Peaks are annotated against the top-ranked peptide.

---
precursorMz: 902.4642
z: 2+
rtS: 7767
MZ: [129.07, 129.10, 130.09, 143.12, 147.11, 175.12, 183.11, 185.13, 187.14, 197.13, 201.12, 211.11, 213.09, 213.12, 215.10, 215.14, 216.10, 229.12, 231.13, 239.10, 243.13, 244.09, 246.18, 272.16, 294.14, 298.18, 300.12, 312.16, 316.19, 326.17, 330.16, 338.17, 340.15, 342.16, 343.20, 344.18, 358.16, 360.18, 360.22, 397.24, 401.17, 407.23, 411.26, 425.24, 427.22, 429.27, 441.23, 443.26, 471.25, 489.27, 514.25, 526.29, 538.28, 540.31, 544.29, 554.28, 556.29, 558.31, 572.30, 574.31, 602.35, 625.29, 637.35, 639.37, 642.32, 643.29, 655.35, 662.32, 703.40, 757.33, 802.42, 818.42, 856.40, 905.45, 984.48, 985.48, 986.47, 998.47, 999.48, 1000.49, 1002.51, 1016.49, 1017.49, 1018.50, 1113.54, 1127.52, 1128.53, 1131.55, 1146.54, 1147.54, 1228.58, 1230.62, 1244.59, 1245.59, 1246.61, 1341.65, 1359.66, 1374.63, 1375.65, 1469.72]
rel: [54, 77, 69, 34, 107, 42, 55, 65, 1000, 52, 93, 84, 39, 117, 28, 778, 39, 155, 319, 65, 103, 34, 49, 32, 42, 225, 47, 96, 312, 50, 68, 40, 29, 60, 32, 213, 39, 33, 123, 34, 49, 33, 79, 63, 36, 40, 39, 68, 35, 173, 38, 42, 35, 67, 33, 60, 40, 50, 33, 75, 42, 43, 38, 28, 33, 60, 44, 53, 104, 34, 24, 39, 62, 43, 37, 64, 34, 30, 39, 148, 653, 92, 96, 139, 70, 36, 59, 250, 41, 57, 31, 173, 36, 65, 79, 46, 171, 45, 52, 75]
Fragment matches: -
Ranking: no peptide assigned

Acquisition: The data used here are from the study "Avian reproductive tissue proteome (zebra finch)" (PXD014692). Species: Taeniopygia guttata. Recorded for this sample: run type: fraction series; extract: RIPA buffer protein extract, SDS-PAGE in-gel tryptic digest. The sample was digested using trypsin. Instrument: Q Exactive, HCD.